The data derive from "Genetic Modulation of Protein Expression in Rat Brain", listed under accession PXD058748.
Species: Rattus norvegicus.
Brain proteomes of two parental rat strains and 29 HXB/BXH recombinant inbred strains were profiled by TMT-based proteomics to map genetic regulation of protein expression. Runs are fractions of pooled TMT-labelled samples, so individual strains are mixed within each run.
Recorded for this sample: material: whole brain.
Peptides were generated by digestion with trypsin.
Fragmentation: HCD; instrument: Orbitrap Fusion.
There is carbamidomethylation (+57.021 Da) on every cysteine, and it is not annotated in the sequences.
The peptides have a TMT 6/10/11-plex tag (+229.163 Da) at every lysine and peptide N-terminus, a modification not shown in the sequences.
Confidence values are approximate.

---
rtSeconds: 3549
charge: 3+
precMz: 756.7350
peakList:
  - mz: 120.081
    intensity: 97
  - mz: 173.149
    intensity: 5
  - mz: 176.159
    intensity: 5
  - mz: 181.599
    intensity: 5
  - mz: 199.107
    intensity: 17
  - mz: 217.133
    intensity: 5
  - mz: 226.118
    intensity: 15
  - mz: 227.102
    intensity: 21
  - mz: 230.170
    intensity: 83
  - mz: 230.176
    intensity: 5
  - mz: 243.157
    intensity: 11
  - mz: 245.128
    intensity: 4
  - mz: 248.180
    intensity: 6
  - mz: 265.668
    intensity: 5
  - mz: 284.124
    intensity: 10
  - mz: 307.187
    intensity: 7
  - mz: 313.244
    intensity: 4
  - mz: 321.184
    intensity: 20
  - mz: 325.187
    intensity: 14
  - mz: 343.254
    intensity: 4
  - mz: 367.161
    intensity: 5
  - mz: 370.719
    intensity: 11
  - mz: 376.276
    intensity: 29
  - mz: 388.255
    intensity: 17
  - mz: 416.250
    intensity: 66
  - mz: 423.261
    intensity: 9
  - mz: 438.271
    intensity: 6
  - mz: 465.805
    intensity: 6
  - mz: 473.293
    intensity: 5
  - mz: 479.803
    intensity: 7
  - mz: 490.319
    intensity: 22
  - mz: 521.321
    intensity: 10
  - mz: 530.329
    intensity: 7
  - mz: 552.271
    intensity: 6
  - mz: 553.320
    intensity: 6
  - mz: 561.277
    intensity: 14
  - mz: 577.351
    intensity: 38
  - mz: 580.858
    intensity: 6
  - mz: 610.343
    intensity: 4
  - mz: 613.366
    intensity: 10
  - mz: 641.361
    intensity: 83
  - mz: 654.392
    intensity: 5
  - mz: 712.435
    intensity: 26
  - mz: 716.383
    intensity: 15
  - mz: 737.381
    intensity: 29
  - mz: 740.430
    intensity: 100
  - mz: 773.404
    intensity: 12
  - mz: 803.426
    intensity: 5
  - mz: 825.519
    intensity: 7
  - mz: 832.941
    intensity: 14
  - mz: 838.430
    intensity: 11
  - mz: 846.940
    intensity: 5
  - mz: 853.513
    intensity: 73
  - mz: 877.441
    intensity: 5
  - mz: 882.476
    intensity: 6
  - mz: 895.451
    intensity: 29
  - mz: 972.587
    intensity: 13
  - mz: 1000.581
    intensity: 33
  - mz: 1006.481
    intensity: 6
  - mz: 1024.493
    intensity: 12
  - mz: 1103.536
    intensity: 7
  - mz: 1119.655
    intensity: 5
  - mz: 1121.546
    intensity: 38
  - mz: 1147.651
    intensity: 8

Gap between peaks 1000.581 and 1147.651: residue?
Between the peaks lies a gap of 147.070, matching phenylalanine (F), for which the residue mass is 147.068.

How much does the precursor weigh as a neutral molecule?
That works out to 2267.183 Da: (m/z − 1.00728) × 3.

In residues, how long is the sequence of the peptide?
Residues: 15.

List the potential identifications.
WPQVLFFPEGTCSNK
Est. probability: 99%
Close rivals: nothing close

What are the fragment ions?
imm F (120.081) | internal PE-CO (199.107) | internal FP-CO (217.133) | internal PQ (226.118) | internal PE (227.102) | cleaved tag (230.170) | internal FP (245.128) | internal PEG (284.124) | internal PQV (325.187) | y1+ (376.276) | a1+ (388.255) | b1+ (416.250) | internal PQVL (438.271) | y2-NH3+ (473.293) | y2+ (490.319) | y8-H2O++ (552.271) | y8++ (561.277) | y3+ (577.351) | a3+ (613.366) | b3+ (641.361) | a4+ (712.435) | y4+ (737.381) | b4+ (740.430) | a5+ (825.519) | y5+ (838.430) | b5+ (853.513) | y6-H2O+ (877.441) | y6+ (895.451) | a6+ (972.587) | b6+ (1000.581) | y7-H2O+ (1006.481) | y7+ (1024.493) | y8-H2O+ (1103.536) | a7+ (1119.655) | y8+ (1121.546) | b7+ (1147.651)

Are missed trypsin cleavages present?
No site was missed.

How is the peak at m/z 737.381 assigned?
The ion observed at m/z 737.381 is y4+. It represents the last 4 residues (CSNK), charge 1+.

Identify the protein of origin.
1-acylglycerol-3-phosphate O-acyltransferase 7 (Lysophosphatidic acid acyltransferase, eta) (Predicted) (Lpcat4, A6HP43), residues 195 to 209.

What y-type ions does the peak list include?
y1, y2, y3, y4, y5, y6, y7 and y8.